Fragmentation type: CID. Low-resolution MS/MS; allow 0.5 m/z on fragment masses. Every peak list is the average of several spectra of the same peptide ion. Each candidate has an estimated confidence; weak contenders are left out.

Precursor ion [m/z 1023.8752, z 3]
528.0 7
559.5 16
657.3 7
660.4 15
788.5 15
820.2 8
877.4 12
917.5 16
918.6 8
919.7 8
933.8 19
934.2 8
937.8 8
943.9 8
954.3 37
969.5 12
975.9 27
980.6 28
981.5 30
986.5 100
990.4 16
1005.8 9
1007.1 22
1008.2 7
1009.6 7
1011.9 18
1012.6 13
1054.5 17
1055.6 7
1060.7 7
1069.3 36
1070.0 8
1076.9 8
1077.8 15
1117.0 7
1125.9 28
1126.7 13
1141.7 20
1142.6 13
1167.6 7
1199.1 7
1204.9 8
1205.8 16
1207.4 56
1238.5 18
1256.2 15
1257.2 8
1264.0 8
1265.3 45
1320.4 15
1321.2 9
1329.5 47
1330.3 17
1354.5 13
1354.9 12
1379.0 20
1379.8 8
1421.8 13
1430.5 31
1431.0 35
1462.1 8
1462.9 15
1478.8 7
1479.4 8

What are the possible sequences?
* LPCVEDYLSAILNRLCVLHEKTPVSEK (very high, 99%)

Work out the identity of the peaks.
y9^2 528.0
y5 559.5
b6 657.3
y6 660.4
y7 788.5
y14^2 820.2
y15^2 877.4
y8 917.5
y8 M+1 918.6
y24^3 919.7
y16^2 933.8
y25^3 954.3
y26^3 986.5
y17^2 990.4
y9 1054.5
y9 M+1 1055.6
y19^2 1069.3
y20^2 1125.9
b20^2 1141.7
y10 1167.6
b21^2 1205.8
y21^2 1207.4
y23-H2O^2 1320.4
y23^2 1329.5
b24^2 1354.5
y24^2 1379.0
y25^2 1430.5
y26^2 1478.8